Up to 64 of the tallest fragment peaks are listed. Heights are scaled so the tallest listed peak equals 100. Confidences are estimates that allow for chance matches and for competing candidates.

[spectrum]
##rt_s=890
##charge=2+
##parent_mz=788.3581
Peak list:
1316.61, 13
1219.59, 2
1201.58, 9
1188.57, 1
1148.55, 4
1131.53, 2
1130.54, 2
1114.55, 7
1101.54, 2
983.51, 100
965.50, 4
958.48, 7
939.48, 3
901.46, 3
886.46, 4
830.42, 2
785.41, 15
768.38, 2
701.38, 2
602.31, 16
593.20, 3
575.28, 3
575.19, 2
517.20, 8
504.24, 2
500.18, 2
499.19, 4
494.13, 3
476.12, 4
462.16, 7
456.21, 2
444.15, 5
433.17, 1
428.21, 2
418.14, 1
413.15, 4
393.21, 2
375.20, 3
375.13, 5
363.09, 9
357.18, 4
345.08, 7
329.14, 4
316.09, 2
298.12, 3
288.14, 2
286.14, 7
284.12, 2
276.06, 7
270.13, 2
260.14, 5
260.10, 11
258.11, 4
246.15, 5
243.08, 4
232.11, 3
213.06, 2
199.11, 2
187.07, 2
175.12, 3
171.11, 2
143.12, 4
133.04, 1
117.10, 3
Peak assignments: y1+ = 175.12, y2+ = 246.15, y3+ = 375.20, y4+ = 504.24, y5+ = 575.28, y7+ = 785.41, y7++ = 393.21, y8+ = 886.46, y9+ = 983.51, y10+ = 1114.55, y11+ = 1201.58, y12+ = 1316.61, b2+ = 260.10, b3+ = 375.13, b4+ = 462.16, b5+ = 593.20, y7-NH3+ = 768.38, y9-H2O+ = 965.50, b4-H2O+ = 444.15, b5-H2O+ = 575.19, a2+ = 232.11, internal PT-CO = 171.11, internal PT = 199.11, internal C[Carbamidomethyl]D = 276.06, internal C[Carbamidomethyl]DS-H2O = 345.08, internal C[Carbamidomethyl]DS = 363.09, internal C[Carbamidomethyl]DSM = 494.13, imm. C(cam) = 133.04
Top hit: VC[Carbamidomethyl]DSMPTPLAEEAR
ID confidence: near certain, 99%
Precursor mass error: -3.3 ppm; Explained intensity: 66%; Backbone bonds with an ion: 11 of 13; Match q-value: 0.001; Precursor neutral mass: 1574.702 Da; Order not shown by the fragments: V1-C2, P8-L9

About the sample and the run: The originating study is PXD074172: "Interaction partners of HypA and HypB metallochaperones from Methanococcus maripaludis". The sample material stems from Methanococcus maripaludis. Sample conditions: material: Strep-Tactin affinity-purified protein complexes. Digestion enzyme: trypsin. Source instrument: Orbitrap Fusion Lumos.